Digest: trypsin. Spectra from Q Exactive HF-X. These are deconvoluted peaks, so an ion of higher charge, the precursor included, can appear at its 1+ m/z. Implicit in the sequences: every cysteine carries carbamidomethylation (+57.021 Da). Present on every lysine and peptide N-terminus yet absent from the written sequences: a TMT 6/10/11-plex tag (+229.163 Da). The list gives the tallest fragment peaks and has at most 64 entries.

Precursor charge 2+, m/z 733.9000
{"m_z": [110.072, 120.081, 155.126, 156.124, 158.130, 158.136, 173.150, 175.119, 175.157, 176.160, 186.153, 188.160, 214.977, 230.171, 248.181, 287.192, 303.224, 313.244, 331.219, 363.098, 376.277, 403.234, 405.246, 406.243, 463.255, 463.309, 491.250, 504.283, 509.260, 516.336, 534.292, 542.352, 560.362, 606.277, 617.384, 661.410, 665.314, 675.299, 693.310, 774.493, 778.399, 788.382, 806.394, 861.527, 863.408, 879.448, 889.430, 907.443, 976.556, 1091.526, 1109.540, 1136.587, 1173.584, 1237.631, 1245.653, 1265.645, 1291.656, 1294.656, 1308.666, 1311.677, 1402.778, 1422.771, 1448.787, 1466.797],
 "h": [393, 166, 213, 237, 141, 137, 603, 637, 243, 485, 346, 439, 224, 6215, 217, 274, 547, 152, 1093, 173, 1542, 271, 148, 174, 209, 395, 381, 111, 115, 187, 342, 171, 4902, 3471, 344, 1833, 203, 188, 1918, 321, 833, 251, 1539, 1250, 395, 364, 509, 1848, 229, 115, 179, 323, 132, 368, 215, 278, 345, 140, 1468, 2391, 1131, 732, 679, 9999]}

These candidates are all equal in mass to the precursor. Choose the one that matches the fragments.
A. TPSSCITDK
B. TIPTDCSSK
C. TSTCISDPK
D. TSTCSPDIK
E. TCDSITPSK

Best fit: E

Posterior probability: 99%
Marked peaks: 230.171 (intact tag) | 303.224 (a(1)) | 331.219 (b(1)) | 363.098 (CDS internal) | 376.277 (y(1)) | 463.255 (a(2)) | 463.309 (y(2)) | 491.250 (b(2)) | 542.352 (y(3)-H2O) | 560.362 (y(3)) | 606.277 (b(3)) | 661.410 (y(4)) | 665.314 (a(4)) | 675.299 (b(4)-H2O) | 693.310 (b(4)) | 774.493 (y(5)) | 778.399 (a(5)) | 788.382 (b(5)-H2O) | 806.394 (b(5)) | 861.527 (y(6)) | 879.448 (a(6)) | 889.430 (b(6)-H2O) | 907.443 (b(6)) | 976.556 (y(7)) | 1091.526 (b(8)) | 1136.587 (y(8)) | 1466.797 (prec)